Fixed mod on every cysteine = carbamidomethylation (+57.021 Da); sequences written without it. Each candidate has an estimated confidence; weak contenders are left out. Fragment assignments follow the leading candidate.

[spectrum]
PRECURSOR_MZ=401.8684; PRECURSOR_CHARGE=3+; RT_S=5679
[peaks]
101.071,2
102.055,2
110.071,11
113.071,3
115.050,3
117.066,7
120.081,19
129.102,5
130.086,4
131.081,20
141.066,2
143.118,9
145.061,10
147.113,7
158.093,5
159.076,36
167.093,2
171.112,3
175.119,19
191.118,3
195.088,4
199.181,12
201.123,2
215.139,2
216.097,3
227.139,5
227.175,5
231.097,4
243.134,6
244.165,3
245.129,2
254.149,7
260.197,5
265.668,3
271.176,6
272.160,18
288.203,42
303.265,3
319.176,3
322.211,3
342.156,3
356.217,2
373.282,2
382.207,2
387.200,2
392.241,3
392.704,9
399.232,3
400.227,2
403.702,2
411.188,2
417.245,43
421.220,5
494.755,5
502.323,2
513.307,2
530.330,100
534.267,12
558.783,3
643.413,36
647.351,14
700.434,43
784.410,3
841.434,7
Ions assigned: 120.08 Imm-F, 647.35 y5, 534.27 y4, 110.07 Imm-H, 145.06 b2, 117.07 a2, 841.43 y7, 494.76 y8++, 421.22 y7++, 231.10 y2, 216.10 b3, 558.78 y10++, 784.41 y6, 387.20 y3
Candidates:
1. SGAFGHLFRPD (99%)
Modifications: none | Elemental formula: C55H78N16O15 | Theoretical neutral mass: 1202.5833 Da | Error: +0.1 ppm | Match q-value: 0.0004 | Source protein: Tubulin beta-3 chain (TUBB3, Q13509) | Protein positions: 78-88 | Species: Homo sapiens

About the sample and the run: The specimen is from Homo sapiens. Sample details: material: brain tissue; clinical group: idiopathic Parkinson's disease. Cleavage enzyme: trypsin. Spectra were acquired by HCD fragmentation; the instrument was Q Exactive HF.